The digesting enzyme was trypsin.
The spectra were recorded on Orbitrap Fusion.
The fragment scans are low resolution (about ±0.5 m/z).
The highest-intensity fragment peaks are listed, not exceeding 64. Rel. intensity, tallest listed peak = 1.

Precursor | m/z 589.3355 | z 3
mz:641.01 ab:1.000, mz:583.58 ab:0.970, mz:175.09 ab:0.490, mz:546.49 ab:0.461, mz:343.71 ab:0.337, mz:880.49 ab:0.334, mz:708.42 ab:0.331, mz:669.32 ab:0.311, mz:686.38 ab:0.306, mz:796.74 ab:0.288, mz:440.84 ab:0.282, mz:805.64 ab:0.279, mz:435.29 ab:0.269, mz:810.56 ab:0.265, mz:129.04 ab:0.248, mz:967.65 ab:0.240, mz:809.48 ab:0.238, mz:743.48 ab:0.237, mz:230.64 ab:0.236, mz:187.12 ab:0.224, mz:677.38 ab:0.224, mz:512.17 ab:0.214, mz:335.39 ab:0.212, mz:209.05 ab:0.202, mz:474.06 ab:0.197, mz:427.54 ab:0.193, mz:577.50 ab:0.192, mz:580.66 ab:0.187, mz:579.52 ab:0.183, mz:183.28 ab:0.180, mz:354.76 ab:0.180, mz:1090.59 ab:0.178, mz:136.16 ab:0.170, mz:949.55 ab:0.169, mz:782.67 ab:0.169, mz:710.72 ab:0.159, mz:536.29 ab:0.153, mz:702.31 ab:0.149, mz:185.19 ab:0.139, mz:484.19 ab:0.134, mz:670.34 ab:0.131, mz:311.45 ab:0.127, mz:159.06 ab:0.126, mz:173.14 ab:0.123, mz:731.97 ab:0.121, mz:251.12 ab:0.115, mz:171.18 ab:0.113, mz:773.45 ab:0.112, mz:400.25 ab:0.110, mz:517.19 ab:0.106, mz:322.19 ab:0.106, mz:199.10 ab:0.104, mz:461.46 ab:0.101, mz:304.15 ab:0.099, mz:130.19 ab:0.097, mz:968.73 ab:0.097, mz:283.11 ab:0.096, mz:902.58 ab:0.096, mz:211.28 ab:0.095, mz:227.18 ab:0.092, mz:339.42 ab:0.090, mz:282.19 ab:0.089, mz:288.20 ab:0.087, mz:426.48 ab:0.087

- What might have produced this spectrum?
  ESLRPLLASLPERER (near certain)

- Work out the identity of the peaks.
  641.01 = y11²⁺, 583.58 = p-H2O³⁺, 175.09 = y1, 546.49 = y14³⁺, 343.71 = y5²⁺, 880.49 = b8, 669.32 = y5-NH3, 686.38 = y5, 796.74 = b14²⁺, 440.84 = b8²⁺, 967.65 = b9, 809.48 = b7, 230.64 = y3²⁺, 949.55 = b9-H2O, 536.29 = y9²⁺, 484.19 = b9²⁺, 670.34 = y5-NH3 13C, 731.97 = b13²⁺, 400.25 = y6²⁺, 199.10 = b2-H2O, 304.15 = y2, 968.73 = b9 13C

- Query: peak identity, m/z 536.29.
  Peak m/z 536.29 -> y9²⁺: the last 9 residues (LASLPERER), charge 2+.

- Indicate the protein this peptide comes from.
  RNA polymerase sigma-F factor (MSMEG_1804, A0QTD8), residues 193 to 207.